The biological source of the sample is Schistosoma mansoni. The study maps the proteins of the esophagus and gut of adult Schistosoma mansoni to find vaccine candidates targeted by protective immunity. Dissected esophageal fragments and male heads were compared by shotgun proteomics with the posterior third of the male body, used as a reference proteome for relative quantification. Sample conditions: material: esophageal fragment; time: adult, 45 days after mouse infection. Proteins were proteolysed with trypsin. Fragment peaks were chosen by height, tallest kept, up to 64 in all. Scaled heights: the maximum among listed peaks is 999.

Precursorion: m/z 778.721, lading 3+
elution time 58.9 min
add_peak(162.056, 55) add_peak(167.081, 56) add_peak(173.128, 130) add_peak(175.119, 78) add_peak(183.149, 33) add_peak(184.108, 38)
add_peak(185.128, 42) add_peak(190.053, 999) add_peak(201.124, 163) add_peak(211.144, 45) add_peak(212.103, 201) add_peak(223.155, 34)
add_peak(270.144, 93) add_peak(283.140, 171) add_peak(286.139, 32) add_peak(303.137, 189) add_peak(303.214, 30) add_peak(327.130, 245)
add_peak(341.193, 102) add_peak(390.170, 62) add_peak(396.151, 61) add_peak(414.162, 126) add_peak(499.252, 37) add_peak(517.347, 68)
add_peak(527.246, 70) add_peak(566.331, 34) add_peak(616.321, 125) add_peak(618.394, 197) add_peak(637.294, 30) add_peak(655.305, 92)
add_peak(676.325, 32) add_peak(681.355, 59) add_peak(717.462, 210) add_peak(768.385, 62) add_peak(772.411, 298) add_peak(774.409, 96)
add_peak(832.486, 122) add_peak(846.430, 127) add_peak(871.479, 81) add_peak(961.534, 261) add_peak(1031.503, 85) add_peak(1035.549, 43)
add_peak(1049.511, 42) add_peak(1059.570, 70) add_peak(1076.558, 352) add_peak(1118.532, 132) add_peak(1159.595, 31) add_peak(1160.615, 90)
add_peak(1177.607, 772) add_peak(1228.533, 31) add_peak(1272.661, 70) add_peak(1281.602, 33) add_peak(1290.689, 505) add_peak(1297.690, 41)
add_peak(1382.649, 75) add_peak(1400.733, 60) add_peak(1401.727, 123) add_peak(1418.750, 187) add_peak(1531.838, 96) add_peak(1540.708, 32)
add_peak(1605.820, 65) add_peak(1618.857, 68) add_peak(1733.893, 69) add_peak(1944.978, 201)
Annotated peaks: y2 at 303.214, y4 at 517.347, y5 at 618.394, y6 at 717.462, y7 at 832.486, y8 at 961.534, y9 at 1076.558, y10 at 1177.607, y11 at 1290.689, y12 at 1418.750, y13 at 1531.838, y14 at 1618.857, y15 at 1733.893, y17 at 1944.978, b1 at 190.053, b2 at 303.137, b3 at 390.170, y10-18 at 1159.595, y12-18 at 1400.733, y12-17 at 1401.727, a1 at 162.056, int LS-28 at 173.128, int PN-28 at 184.108, int LS at 201.124, int PN at 212.103, int PND at 327.130, int SPND at 414.162, int PNDSL at 527.246, int PNDSLQ at 655.305
Assignment: (ac)-M(ox)LSPNDSLQLTDEDVTTLRK - firm
Bonds covered: 16 of 19; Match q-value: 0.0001; Source protein: OCIA domain-containing protein (G4VJT4); Residues: 1-20; Protein's organism: Schistosoma mansoni; Neutral mass: 2333.141 Da; Order not shown by the fragments: P4-N5, T17-L18, R19-K20